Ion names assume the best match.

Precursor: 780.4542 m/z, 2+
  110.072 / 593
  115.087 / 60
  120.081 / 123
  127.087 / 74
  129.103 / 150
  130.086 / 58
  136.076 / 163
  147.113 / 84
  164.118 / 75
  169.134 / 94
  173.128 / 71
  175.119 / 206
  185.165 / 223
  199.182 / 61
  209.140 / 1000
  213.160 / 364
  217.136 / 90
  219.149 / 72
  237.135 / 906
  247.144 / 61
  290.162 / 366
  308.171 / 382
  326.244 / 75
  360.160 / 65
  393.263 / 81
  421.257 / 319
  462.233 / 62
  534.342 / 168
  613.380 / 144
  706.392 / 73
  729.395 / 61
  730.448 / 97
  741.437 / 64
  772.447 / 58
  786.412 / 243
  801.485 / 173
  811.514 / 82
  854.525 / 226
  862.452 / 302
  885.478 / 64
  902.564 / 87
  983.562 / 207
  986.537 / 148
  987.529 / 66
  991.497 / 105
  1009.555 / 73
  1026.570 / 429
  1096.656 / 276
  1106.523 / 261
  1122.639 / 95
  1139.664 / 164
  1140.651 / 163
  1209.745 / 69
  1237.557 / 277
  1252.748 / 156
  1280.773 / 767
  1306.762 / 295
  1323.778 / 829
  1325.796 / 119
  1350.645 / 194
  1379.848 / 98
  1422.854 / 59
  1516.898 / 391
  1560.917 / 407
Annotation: 175.119 y1 | 613.380 y5 | 741.437 y6 | 854.525 y7 | 1026.570 y9 | 1139.664 y10 | 1252.748 y11 | 1323.778 y12 | 1422.854 y13 | 237.135 b2 | 308.171 b3 | 421.257 b4 | 534.342 b5 | 706.392 b7 | 1009.555 y9-NH3 | 1122.639 y10-NH3 | 1306.762 y12-NH3 | 290.162 b3-H2O | 986.537 b10-H2O | 987.529 b10-NH3 | 209.140 a2 | 393.263 a4 | 110.072 H immonium
Hits: {"HVAILGDLQGPK[Carbamyl]IR": "85%"}
PTMs: carbamylation on K12; Elemental formula: C69H118N22O19; Precursor error: -0.3 ppm; Intensity explained: 51%; Bond coverage: 9 of 13; Observed mass: 1558.894 Da; Residues the ladder does not order: G6-D7, G10-I13

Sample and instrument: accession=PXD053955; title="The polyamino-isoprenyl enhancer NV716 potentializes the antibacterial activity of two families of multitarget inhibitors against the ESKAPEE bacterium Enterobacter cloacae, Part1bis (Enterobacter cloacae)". The sample derives from Enterobacter cloacae. The study tests whether the membrane-permeabilizing enhancer NV716 lets oxadiazolone (OX) and cyclipostin/cyclophostin (CyC) inhibitors act on Enterobacter cloacae. It identifies their protein targets by click-chemistry activity-based protein profiling. Cultures were treated with alkyne probes iBPyneOX or CyC32yne plus NV716, or DMSO plus NV716 as the control. Biotin-clicked proteins were enriched on streptavidin and compared by label-free quantification. The sample: strain: ATCC 23355; material: cell lysate; extract: streptavidin enrichment of click-labelled proteins. Digestion protease: trypsin. The spectra were recorded on Q Exactive Plus. Charge deconvolution was applied to those fragments whose charge was readable.